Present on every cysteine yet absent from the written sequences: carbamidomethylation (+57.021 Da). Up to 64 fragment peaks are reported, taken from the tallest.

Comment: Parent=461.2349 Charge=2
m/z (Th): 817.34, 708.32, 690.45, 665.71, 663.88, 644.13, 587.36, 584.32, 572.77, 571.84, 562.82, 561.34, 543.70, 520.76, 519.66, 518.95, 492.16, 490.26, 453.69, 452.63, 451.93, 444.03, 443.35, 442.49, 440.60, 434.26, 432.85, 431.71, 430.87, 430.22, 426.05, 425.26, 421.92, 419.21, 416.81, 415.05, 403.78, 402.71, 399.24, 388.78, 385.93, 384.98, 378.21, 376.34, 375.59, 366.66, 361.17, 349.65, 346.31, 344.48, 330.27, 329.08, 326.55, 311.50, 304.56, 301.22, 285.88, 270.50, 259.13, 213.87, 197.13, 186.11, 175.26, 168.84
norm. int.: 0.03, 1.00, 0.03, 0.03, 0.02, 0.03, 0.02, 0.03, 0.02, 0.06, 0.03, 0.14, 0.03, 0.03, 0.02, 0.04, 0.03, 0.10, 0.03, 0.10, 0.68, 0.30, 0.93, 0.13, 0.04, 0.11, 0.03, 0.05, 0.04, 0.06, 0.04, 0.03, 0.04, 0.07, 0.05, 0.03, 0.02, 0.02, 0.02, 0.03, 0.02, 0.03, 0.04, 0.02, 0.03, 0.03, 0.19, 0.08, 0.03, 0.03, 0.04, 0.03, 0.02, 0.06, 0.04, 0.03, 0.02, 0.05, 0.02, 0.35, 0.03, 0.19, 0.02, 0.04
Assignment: NVFAWER (confidence 99%)
Mods: none
Molecular formula: C43H60N12O11
Monoisotopic mass: 920.4505 Da
Precursor error: +5.2 ppm
Share of listed intensity explained: 39%
Bonds covered: 4 of 6
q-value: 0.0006
Protein: Uncharacterized protein (C8U37_1217, A0A2T5ICP6)
Protein positions: 167-173
Protein's organism: Trichococcus patagoniensis
Residues the ladder does not order: N1-V2, W5-E6
Matched peaks: 708.32 y5, 451.93 precursor-H2O(2+), 186.11 a2, 361.17 b3, 561.34 y4, 490.26 y3, 197.13 b2-NH3, 175.26 y1

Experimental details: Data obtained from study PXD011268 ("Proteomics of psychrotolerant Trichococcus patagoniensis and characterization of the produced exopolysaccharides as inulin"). The sample was prepared from Trichococcus patagoniensis. Conditions of this sample: strain: DSM 18806T; material: cells; treatment: growth at 30 °C; extract: French press lysate, in-gel tryptic digest; fraction: gel slice c. Protease for the digest: trypsin. Instrument: LTQ Orbitrap, CID. Expect fragment mass errors of up to 0.5 m/z.